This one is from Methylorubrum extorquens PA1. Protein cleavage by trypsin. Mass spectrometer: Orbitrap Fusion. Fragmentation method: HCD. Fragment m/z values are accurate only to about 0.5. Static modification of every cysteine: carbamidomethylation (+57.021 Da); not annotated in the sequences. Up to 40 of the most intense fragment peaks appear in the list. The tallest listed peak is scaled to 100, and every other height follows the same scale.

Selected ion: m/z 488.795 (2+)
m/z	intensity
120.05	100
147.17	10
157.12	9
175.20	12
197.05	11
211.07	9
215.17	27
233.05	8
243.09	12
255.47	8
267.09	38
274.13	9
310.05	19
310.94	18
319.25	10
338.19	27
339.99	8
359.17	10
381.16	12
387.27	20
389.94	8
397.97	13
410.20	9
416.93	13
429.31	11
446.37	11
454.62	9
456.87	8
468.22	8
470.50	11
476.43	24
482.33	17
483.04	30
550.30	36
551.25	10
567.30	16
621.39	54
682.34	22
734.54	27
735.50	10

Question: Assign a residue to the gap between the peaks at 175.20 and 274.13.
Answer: The interval measures 98.93 and matches valine (V), residue mass 99.07.

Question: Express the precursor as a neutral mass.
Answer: First m/z − 1.00728, then × 2: 975.575 Da.

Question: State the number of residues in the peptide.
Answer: Its length is 8 residues.

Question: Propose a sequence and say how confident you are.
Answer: ELLAYLVR (confident)

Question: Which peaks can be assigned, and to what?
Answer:
  157.12 y1-H2O
  175.20 y1
  215.17 a2
  243.09 b2
  274.13 y2
  338.19 b3-H2O
  387.27 y3
  550.30 y4
  551.25 y4 M+1
  621.39 y5
  734.54 y6
  735.50 y6 M+1

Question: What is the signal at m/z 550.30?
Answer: Peak at m/z 550.30, assigned y4: the last 4 residues (YLVR), charge 1+.

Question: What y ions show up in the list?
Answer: y1, y2, y3, y4, y5 and y6.

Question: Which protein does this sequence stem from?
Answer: Bifunctional protein PutA (putA, A0AAX3WM46), residues 458 to 465.